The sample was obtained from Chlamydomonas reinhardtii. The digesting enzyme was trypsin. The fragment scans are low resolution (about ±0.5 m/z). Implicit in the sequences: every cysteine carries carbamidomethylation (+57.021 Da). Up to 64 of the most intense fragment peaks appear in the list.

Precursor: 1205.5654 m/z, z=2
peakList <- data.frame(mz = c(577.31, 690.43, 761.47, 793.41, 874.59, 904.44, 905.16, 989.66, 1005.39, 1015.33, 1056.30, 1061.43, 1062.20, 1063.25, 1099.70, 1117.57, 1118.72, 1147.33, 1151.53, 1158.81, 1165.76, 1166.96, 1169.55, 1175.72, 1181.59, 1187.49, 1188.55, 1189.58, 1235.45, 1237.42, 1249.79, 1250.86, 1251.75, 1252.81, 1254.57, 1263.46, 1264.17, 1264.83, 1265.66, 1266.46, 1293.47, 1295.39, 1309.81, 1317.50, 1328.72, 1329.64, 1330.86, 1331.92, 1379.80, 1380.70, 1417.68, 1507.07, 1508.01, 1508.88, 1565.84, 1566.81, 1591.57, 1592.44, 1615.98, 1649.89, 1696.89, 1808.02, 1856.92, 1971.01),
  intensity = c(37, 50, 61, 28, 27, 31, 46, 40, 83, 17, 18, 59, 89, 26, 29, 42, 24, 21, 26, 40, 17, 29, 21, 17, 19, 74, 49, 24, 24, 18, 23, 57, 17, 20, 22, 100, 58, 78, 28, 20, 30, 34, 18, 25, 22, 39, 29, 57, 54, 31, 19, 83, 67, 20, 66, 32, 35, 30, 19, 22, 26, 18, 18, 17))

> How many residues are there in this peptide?
Residue count: 20.

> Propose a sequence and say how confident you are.
LVNLNCMGEDFQDLALCELR
ID confidence: 99%
Other possibilities: -

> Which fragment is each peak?
577.31: y4+ | 690.43: y5+ | 761.47: y6+ | 874.59: y7+ | 989.66: y8+ | 1099.70: y18++ or y9-H2O+ | 1117.57: y9+ | 1118.72: y9+ isotope | 1264.83: y10+ | 1265.66: y10+ isotope | 1293.47: b11+ | 1379.80: y11+ | 1380.70: y11+ isotope | 1565.84: y13+ | 1566.81: y13+ isotope | 1649.89: b14+ | 1696.89: y14+ | 1856.92: y15+ | 1971.01: y16+

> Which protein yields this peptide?
Uncharacterized protein (CHLRE_12g510550v5, A0A2K3D2L5), residues 538 to 557.

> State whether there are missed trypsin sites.
Missed sites: 0.

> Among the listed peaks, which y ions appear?
y4, y5, y6, y7, y8, y9, y10, y11, y13, y14, y15 and y16.